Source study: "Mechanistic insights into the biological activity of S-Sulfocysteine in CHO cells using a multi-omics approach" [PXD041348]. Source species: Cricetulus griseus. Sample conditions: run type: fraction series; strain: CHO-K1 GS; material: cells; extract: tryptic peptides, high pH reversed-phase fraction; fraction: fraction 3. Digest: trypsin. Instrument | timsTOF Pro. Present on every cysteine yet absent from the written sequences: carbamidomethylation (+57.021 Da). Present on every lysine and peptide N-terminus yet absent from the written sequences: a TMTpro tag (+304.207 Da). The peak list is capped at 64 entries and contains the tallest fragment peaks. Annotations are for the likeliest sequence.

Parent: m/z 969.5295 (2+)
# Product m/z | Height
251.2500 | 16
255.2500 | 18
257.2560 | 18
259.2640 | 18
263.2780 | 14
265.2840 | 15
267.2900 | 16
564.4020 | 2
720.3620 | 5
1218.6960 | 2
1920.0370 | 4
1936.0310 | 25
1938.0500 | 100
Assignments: [(564.4020, "y2"), (1218.6960, "y8"), (720.3620, "b3"), (1938.0500, "precursor")]
ID: WNDPSVQQDIK, about even, 60%